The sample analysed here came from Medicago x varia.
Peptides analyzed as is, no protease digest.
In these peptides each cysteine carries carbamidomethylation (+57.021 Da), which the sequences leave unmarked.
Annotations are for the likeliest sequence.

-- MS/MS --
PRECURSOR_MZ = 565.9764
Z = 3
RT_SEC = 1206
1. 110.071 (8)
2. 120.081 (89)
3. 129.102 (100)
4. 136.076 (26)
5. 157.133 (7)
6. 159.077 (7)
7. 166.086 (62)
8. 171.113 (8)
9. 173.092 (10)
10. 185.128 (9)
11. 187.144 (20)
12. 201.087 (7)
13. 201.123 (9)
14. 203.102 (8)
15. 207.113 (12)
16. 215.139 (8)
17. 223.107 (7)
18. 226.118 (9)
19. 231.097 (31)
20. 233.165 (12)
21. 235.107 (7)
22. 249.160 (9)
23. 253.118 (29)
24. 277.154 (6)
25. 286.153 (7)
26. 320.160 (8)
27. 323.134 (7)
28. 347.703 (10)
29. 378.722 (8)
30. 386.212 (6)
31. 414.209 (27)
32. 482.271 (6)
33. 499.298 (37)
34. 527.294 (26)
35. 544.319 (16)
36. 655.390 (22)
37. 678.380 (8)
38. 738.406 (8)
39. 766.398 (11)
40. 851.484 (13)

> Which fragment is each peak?
166.086 (y1 +F) | 253.118 (y2 +S) | 286.153 (b2 +RE) | 414.209 (b3 +Q) | 527.294 (b4 +I) | 655.390 (b5 +K) | 378.722 (b6(2+) +T) | 235.107 (y2-H2O) | 678.380 (b11-NH3(2+)) | 386.212 (a3) | 499.298 (a4) | 159.077 (int AS) | 187.144 (int TL-CO) | 215.139 (int TL) | 120.081 (imm(F))

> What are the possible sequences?
REQIKTLNNKFASF - 0.99

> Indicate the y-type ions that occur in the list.
y1 and y2.

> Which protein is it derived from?
Keratin, type II cytoskeletal 5 (KRT5, P13647, Homo sapiens), residues 169 to 182 (other genes whose proteins hold it: 3).

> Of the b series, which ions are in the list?
b2, b3, b4, b5 and b6.